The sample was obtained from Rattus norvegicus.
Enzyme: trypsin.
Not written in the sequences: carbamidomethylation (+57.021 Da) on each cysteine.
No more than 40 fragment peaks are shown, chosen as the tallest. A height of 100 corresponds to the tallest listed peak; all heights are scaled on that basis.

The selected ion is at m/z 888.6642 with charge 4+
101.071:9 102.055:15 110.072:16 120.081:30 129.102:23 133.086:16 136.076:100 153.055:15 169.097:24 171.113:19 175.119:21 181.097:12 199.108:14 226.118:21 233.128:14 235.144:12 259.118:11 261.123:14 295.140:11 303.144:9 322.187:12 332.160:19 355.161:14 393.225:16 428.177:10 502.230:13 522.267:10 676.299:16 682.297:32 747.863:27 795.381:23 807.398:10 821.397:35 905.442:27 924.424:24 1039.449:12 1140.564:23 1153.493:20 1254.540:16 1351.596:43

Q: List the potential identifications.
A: KLCMAALSHQPQEFPAYVEPTNDEICEAFR (firm)

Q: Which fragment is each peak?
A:
  175.119 y1
  322.187 y2
  393.225 y3
  522.267 y4
  682.297 y5
  795.381 y6
  924.424 y7
  1039.449 y8
  1153.493 y9
  1254.540 y10
  1351.596 y11
  676.299 y11^2+
  1140.564 b10
  747.863 b13^2+
  821.397 b14^2+
  905.442 b16^2+
  169.097 int(PA)
  171.113 int(PT-CO)
  181.097 int(PT-H2O)
  199.108 int(PT)
  226.118 int(QP)
  332.160 int(PAY)
  355.161 int(PQE)
  428.177 int(PTND)
  502.230 int(PQEF)
  101.071 Imm-Q
  102.055 Imm-E
  110.072 Imm-H
  120.081 Imm-F
  136.076 Imm-Y

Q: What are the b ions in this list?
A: b10, b13, b14 and b16.